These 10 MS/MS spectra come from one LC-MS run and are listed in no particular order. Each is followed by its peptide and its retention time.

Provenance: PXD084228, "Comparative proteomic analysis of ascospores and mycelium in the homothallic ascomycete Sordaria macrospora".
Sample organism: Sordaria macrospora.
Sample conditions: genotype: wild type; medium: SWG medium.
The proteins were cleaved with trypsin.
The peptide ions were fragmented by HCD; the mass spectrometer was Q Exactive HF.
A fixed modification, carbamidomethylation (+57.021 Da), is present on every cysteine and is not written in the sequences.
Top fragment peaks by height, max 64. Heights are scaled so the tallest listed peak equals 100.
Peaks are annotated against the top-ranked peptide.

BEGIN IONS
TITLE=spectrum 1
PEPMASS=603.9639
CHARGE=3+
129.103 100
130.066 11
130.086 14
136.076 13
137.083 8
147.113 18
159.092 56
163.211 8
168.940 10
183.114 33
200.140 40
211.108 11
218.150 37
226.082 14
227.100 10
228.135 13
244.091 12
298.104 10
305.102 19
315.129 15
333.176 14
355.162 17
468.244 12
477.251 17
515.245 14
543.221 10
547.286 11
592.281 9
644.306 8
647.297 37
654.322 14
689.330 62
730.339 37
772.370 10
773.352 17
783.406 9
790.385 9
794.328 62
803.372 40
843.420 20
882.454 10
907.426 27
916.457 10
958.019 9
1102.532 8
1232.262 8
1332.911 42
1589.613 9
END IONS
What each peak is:
147.113 → y1+
218.150 → y2+
333.176 → y3+
647.297 → y6+
794.328 → y7+
907.426 → y8+
228.135 → b2+
547.286 → b5+
790.385 → b7+
129.103 → y1-H2O+
130.086 → y1-NH3+
515.245 → y5-NH3+
730.339 → y7-CH4SO+
843.420 → y8-CH4SO+
211.108 → b2-NH3+
644.306 → b6-NH3+
772.370 → b7-H2O+
773.352 → b7-NH3+
200.140 → a2+
315.129 → int ANE
Best hit: QVTFANELIM(ox)DQADAK
Chance of being right: 99%
Other candidates: -
Retention time: 46.4 min

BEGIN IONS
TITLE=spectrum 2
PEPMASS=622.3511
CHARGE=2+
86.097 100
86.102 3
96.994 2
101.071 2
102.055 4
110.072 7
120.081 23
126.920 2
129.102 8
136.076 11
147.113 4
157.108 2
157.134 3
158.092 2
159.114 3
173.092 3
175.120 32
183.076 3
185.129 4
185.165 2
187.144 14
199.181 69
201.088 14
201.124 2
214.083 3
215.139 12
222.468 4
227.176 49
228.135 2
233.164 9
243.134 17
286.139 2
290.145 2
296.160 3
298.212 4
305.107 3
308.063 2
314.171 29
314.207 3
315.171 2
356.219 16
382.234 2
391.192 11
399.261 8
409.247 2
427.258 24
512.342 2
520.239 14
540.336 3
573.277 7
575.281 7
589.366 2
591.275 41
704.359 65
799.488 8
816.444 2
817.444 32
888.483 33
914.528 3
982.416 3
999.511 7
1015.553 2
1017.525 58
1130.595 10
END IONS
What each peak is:
175.120 → y1+
290.145 → y2+
391.192 → y3+
520.239 → y4+
591.275 → y5+
704.359 → y6+
817.444 → y7+
888.483 → y8+
1017.525 → y9+
227.176 → b2+
356.219 → b3+
427.258 → b4+
540.336 → b5+
157.108 → y1-H2O+
158.092 → y1-NH3+
999.511 → y9-H2O+
409.247 → b4-H2O+
199.181 → a2+
399.261 → a4+
512.342 → a5+
157.134 → int AI-CO
173.092 → int EA-CO
183.076 → int EA-H2O
185.129 → int AI
201.088 → int EA
215.139 → int LE-CO
243.134 → int LE
296.160 → int LEA-H2O
298.212 → int AIL
314.171 → int LEA
86.097 → imm L/I
102.055 → imm E
Best hit: ILEAILAETDR
Chance of being right: 99%
Other candidates: -
Retention time: 50.8 min

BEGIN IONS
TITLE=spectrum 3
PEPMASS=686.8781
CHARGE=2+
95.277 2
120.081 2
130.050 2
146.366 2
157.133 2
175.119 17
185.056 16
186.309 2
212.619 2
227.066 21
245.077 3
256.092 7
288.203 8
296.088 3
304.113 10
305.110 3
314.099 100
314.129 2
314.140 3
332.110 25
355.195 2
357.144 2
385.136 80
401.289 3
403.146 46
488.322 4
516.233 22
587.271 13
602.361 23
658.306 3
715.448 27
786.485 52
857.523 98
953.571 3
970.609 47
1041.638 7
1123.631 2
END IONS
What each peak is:
175.119 → y1+
288.203 → y2+
401.289 → y3+
488.322 → y4+
602.361 → y5+
715.448 → y6+
786.485 → y7+
857.523 → y8+
970.609 → y9+
1041.638 → y10+
130.050 → b1+
245.077 → b2+
332.110 → b3+
403.146 → b4+
516.233 → b5+
587.271 → b6+
658.306 → b7+
953.571 → y9-NH3+
227.066 → b2-H2O+
314.099 → b3-H2O+
385.136 → b4-H2O+
304.113 → a3+
Best hit: (ac)-SDSAIAALNSLLR
Chance of being right: 99%
Other candidates: -
Retention time: 85.5 min

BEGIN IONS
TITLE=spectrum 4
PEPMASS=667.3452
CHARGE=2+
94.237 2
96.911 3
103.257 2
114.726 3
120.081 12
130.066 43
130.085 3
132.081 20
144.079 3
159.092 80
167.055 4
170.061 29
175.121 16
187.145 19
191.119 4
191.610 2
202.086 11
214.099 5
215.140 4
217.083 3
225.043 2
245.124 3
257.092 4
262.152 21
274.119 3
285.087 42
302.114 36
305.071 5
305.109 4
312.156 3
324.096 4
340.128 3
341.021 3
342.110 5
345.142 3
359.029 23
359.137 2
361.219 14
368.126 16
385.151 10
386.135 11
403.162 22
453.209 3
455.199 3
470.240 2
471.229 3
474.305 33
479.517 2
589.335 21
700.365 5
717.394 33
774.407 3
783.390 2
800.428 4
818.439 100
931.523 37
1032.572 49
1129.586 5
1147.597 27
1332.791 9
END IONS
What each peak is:
175.121 → y1+
262.152 → y2+
361.219 → y3+
474.305 → y4+
589.335 → y5+
717.394 → y6+
818.439 → y7+
931.523 → y8+
1032.572 → y9+
1147.597 → y10+
302.114 → b2+
403.162 → b3+
245.124 → y2-NH3+
700.365 → y6-NH3+
800.428 → y7-H2O+
1129.586 → y10-H2O+
385.151 → b3-H2O+
274.119 → a2+
187.145 → int TL-CO
215.140 → int TL
217.083 → int DT
345.142 → int TQD
159.092 → imm W
Best hit: WDTLTQDLVSR
Chance of being right: 99%
Other candidates: -
Retention time: 47.1 min

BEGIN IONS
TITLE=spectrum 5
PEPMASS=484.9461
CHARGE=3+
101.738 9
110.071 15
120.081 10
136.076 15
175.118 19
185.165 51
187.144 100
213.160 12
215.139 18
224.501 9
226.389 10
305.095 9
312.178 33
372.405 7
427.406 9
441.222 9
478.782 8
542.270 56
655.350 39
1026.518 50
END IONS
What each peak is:
175.118 → y1+
312.178 → y2+
441.222 → y3+
542.270 → y4+
655.350 → y5+
1026.518 → y9+
213.160 → b2+
185.165 → a2+
187.144 → int LT-CO
215.139 → int LT
110.071 → imm H
Best hit: VLTITGNVLTEHR
Chance of being right: 99%
Other candidates: -
Retention time: 33.2 min

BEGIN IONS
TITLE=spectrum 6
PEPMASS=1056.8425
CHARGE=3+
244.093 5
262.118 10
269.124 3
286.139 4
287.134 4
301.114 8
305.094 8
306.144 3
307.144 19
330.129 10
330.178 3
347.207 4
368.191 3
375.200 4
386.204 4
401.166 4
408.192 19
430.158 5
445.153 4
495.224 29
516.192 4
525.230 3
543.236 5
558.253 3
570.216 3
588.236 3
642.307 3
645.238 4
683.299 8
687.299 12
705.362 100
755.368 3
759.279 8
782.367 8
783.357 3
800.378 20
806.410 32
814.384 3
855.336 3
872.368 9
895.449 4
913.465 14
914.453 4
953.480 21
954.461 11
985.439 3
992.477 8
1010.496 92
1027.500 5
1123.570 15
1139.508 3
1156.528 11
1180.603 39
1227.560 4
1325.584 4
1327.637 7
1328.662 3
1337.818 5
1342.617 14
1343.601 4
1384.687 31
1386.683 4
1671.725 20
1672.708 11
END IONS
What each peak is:
307.144 → y2+
408.192 → y3+
495.224 → y4+
705.362 → y6+
806.410 → y7+
953.480 → y8+
1010.496 → y9+
1123.570 → y10+
1180.603 → y11+
1384.687 → y13+
386.204 → b5+
558.253 → b7+
687.299 → b8+
800.378 → b9+
913.465 → b10+
1027.500 → b11+
1342.617 → b14+
1671.725 → b17+
992.477 → y9-H2O+
368.191 → b5-H2O+
782.367 → b9-H2O+
895.449 → b10-H2O+
1139.508 → b12-NH3+
1325.584 → b14-NH3+
244.093 → int NE
262.118 → int GFG
286.139 → int ADV
287.134 → int SAGA
301.114 → int GAGD
306.144 → int GFT
330.129 → int DVD
375.200 → int IGFG
401.166 → int ADVD
430.158 → int NEAD
Best hit: VSAGAGDEILNEADVDDIGFGIGFTPLSTCK
Chance of being right: 99%
Other candidates: -
Retention time: 81.0 min

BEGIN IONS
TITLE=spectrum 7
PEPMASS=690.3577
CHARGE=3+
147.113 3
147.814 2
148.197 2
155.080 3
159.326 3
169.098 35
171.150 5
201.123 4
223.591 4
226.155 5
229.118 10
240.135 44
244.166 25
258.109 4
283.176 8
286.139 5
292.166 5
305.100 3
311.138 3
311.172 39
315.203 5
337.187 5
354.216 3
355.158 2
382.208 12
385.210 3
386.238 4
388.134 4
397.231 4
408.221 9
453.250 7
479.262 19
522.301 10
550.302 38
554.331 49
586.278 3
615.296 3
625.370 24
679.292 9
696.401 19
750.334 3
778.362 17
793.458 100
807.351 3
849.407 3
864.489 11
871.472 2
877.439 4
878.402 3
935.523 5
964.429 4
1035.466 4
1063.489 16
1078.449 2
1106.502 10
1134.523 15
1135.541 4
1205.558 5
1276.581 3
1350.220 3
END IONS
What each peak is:
147.113 → y1+
244.166 → y2+
315.203 → y3+
386.238 → y4+
554.331 → y6+
625.370 → y7+
696.401 → y8+
793.458 → y9+
397.231 → y9++
864.489 → y10+
935.523 → y11+
292.166 → b2+
679.292 → b5+
778.362 → b6+
877.439 → b7+
1063.489 → b9+
1134.523 → b10+
1205.558 → b11+
1276.581 → b12+
226.155 → y2-H2O+
169.098 → int AP
201.123 → int EV-CO
229.118 → int EV
240.135 → int AAP
258.109 → int EGA
286.139 → int VEG
311.172 → int AAAP
337.187 → int PAAP
385.210 → int VVEG
388.134 → int EEE
408.221 → int PAAPA
479.262 → int PAAPAA
Best hit: YKEEEVVEGAAAPAAPAAAPK
Chance of being right: 99%
Other candidates: -
Retention time: 25.3 min

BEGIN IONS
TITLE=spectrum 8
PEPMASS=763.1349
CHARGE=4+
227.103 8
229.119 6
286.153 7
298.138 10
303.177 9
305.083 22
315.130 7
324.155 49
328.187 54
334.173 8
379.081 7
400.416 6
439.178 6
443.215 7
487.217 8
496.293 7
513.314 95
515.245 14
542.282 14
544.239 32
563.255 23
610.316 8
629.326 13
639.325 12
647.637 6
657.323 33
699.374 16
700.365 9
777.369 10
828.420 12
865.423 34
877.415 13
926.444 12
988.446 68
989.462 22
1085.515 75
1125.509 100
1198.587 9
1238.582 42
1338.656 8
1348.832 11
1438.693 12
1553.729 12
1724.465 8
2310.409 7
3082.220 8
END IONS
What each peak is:
303.177 → y2+
513.314 → y4+
699.374 → y6+
828.420 → y7+
988.446 → y8+
1125.509 → y9+
563.255 → y9++
1238.582 → y10+
1438.693 → y12+
1553.729 → y13+
777.369 → y13++
926.444 → y16++
328.187 → b3+
542.282 → b5+
639.325 → b6+
865.423 → b8+
1085.515 → b10+
1198.587 → b11+
286.153 → y2-NH3+
496.293 → y4-NH3+
227.103 → int PE
229.119 → int VE
315.130 → int AQD
324.155 → int PPE
334.173 → int YGI
439.178 → int DPPE
443.215 → int VEVD
487.217 → int PPEY
544.239 → int PPEYG
657.323 → int PPEYGI
Best hit: VVEVDPPEYGIVAQDTVIHCEGEPIQR
Chance of being right: 99%
Other candidates: -
Retention time: 54.4 min

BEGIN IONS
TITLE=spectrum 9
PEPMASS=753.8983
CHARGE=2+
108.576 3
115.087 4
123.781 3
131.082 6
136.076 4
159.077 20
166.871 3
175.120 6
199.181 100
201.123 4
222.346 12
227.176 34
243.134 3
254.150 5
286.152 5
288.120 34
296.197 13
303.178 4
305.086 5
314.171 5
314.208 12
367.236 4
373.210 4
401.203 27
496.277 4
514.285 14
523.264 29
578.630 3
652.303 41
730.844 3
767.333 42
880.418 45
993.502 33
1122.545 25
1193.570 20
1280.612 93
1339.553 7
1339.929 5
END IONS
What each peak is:
175.120 → y1+
303.178 → y3+
523.264 → y5+
652.303 → y6+
767.333 → y7+
880.418 → y8+
993.502 → y9+
1122.545 → y10+
1193.570 → y11+
1280.612 → y12+
227.176 → b2+
314.208 → b3+
514.285 → b5+
286.152 → y3-NH3+
296.197 → b3-H2O+
367.236 → b4-H2O+
496.277 → b5-H2O+
199.181 → a2+
131.082 → int SA-CO
159.077 → int SA
201.123 → int IS
243.134 → int EI
288.120 → int SAE
314.171 → int AEI
401.203 → int ISAE
136.076 → imm Y
Best hit: IISAEILDEGYGAR
Chance of being right: 99%
Other candidates: -
Retention time: 47.8 min

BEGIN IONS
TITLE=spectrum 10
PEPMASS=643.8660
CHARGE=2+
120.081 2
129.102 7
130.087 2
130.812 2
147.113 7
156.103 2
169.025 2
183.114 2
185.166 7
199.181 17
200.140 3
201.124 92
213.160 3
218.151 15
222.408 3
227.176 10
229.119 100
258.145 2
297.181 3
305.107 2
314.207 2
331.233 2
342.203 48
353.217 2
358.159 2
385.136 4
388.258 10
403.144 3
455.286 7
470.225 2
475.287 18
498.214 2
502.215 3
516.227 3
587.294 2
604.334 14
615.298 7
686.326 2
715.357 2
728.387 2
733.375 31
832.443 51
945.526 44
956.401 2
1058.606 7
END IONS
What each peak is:
147.113 → y1+
218.151 → y2+
331.233 → y3+
388.258 → y4+
475.287 → y5+
604.334 → y6+
733.375 → y7+
832.443 → y8+
945.526 → y9+
1058.606 → y10+
229.119 → b2+
342.203 → b3+
455.286 → b4+
129.102 → y1-H2O+
130.087 → y1-NH3+
200.140 → y2-H2O+
715.357 → y7-H2O+
201.124 → a2+
314.207 → a3+
185.166 → int IV-CO
199.181 → int LI-CO
213.160 → int IV
227.176 → int LI
258.145 → int SGI
358.159 → int VEE
403.144 → int EESG
Best hit: DLIIVEESGIAK
Chance of being right: 99%
Other candidates: -
Retention time: 52.5 min